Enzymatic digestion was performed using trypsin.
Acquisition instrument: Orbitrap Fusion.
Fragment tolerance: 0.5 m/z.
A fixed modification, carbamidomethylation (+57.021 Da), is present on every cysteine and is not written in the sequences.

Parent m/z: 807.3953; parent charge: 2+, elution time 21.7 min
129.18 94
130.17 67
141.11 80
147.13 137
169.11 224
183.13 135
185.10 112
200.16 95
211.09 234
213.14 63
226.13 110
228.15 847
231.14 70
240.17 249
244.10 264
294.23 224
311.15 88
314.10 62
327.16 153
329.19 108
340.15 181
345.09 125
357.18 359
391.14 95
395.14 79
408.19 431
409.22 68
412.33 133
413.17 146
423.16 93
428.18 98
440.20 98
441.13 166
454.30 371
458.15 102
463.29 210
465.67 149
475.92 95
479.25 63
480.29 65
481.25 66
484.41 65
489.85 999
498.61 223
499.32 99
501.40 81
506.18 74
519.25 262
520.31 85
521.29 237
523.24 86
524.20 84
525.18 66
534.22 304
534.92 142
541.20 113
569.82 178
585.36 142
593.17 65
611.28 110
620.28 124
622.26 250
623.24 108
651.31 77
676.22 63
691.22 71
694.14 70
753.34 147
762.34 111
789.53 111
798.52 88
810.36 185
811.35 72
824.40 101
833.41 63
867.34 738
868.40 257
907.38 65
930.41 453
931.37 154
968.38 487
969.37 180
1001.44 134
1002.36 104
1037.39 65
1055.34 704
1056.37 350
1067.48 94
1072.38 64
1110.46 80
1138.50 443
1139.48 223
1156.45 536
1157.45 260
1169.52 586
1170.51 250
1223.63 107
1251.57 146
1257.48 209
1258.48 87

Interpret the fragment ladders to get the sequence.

The precursor m/z of 807.3953 at charge 2+ translates to a neutral mass of 1612.776 Da.

y ladder from the C-terminus, baseline water + proton = 19.018:
y1 147.13: +128.11 = K/Q
y2 294.23: +147.10 = F
y3 408.19: +113.96 = N
y4 521.29: +113.10 = L/I
y5 622.26: +100.97 = T
y6 753.34: +131.08 = M
y7 810.36: +57.02 = G
y8 867.34: +56.98 = G
y9 968.38: +101.04 = T
y10 1055.34: +86.96 = S
y11 1156.45: +101.11 = T
y12 1257.48: +101.03 = T
From the final y ion to the full peptide (MH+): 356.30 = a gap that this step does not resolve

b series from the N-terminal end, starting value H+ (1.007):
b2 228.15: +227.14 = a gap (could be A + R, or K/Q + V, or L/I + N, in either order)
b3 357.18: +129.03 = E
b4 458.15: +100.97 = T

Combined: <gap 227.14>ETTSTGGMTLNF(K/Q). These steps give only the mass of each gap. Each L may be isoleucine.

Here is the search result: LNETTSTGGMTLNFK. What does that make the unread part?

227.14 = LN (calculated 227.127)
The peptide's calculated mass is 1612.777 Da.

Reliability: high
Identified fragments: 228.15 (b2), 867.34 (y8), 1055.34 (y10), 1156.45 (y11), 968.38 (y9), 408.19 (y3), 357.18 (b3), 1056.37 (y10 M+1), 1157.45 (y11 M+1), 868.40 (y8 M+1), 622.26 (y5), 521.29 (y4), 211.09 (b2-NH3), 294.23 (y2), 1257.48 (y12), 810.36 (y7), 340.15 (b3-NH3), 969.37 (y9 M+1), 441.13 (b4-NH3), 753.34 (y6), 147.13 (y1), 541.20 (b5-H2O), 623.24 (y5 M+1), 329.19 (a3), 458.15 (b4), 440.20 (b4-H2O), 200.16 (a2), 391.14 (y3-NH3), 798.52 (parent-H2O²⁺), 1258.48 (y12 M+1), 811.35 (y7 M+1), 409.22 (y3 M+1), 1037.39 (y10-H2O), 833.41 (a9)